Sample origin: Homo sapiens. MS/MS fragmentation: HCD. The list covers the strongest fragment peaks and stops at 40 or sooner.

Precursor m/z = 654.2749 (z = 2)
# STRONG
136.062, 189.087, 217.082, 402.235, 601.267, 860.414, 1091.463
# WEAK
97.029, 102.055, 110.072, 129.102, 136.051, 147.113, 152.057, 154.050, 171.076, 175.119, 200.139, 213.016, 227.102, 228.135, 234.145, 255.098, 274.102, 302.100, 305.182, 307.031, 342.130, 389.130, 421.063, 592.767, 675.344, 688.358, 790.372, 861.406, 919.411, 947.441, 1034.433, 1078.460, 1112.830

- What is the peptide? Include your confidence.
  {"SEGDEDC(cam)LPASK": "99%"}

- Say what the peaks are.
  y1 at 147.113 | y2 at 234.145 | y3 at 305.182 | y4 at 402.235 | y6 at 675.344 | y7 at 790.372 | y8 at 919.411 | y9 at 1034.433 | y10 at 1091.463 | b2 at 217.082 | b3 at 274.102 | b4 at 389.130 | y1-H2O at 129.102 | a2 at 189.087 | int(EGD) at 302.100 | immonium E at 102.055

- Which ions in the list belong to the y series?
  y1, y2, y3, y4, y6, y7, y8, y9 and y10.

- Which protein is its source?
  Ribonuclease P protein subunit p30 (RPP30, P78346), residues 251 to 262.

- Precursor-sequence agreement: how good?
  The mass error is +0.4 ppm, as the calculated m/z is 654.2746.